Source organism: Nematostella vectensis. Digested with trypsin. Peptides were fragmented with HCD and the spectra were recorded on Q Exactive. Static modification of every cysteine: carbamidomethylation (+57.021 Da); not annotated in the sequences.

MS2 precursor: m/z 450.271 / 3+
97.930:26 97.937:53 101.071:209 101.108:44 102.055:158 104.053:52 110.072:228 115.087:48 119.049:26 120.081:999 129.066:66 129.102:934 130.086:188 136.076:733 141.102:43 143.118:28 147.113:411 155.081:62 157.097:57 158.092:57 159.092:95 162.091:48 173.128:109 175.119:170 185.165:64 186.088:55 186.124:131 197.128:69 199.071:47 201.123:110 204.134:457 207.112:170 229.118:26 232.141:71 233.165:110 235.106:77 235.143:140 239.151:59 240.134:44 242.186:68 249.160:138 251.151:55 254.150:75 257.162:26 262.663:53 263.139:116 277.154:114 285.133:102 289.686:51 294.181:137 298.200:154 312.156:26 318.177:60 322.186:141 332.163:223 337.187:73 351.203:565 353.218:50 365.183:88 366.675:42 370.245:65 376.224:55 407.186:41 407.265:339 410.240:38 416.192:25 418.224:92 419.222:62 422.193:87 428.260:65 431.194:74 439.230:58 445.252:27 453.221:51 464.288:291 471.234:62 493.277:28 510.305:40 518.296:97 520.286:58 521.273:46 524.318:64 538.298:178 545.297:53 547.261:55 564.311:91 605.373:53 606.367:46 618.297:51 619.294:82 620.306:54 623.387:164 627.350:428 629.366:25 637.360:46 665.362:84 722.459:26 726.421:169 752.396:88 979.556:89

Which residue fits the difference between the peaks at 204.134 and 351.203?
gap=147.069; residue=phenylalanine (F); residue mass=147.068

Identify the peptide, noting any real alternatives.
- IKQPGVVYLFGK	99%

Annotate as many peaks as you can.
101.07 -> Q immonium; 101.11 -> K immonium; 120.08 -> F immonium; 129.10 -> y1-18; 130.09 -> y1-17; 136.08 -> Y immonium; 147.11 -> y1; 155.08 -> PG internal; 157.10 -> GV internal; 186.12 -> y2-18; 204.13 -> y2; 235.14 -> VY-28 internal; 242.19 -> b2; 249.16 -> YL-28 internal; 254.15 -> b5-17^2+; 257.16 -> KQ internal; 262.66 -> b5^2+; 263.14 -> VY internal; 277.15 -> YL internal; 351.20 -> y3; 353.22 -> b3-17; 370.25 -> b3; 376.22 -> VYL internal; 464.29 -> y4; 524.32 -> b5; 605.37 -> b6-18; 606.37 -> b6-17; 623.39 -> b6; 627.35 -> y5; 629.37 -> PGVVYL internal; 722.46 -> b7; 726.42 -> y6; 979.56 -> y9

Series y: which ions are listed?
y1, y2, y3, y4, y5, y6 and y9.

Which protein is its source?
DNA polymerase (NEMVEDRAFT_v1g168297, A7SAB6), residues 198 to 209.

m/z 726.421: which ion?
The annotation at m/z 726.421 is y6, which stands for the last 6 residues (VYLFGK), charge 1+.